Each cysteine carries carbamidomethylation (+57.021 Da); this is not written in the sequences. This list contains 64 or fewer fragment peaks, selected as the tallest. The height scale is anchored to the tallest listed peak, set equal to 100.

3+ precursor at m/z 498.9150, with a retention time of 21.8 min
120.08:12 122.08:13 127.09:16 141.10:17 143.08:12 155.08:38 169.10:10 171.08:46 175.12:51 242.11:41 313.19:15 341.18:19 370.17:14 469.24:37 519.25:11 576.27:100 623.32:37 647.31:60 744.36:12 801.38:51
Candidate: GAP[+15.9949]GAVGAPGPAGATGDR
Match probability: 0.65
Observed mass: 1493.723 Da
Matched peaks: int PG-CO at 127.09, int AP-CO at 141.10, int P[+15.9949]G-CO at 143.08, int PG at 155.08, int AP at 169.10, int P[+15.9949]G at 171.08, y(1) at 175.12, b(3) at 242.11, int P[+15.9949]GAV at 341.18, b(5) at 370.17, b(6) at 469.24, y(5) at 519.25, y(6) at 576.27, y(7) at 647.31, y(8) at 744.36, y(9) at 801.38

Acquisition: Conditions of this sample: organism: Homo sapiens; material: skin, hip; extract: insoluble ECM fraction (CNBr digest). The digestion used trypsin. The instrument was LTQ Orbitrap Velos.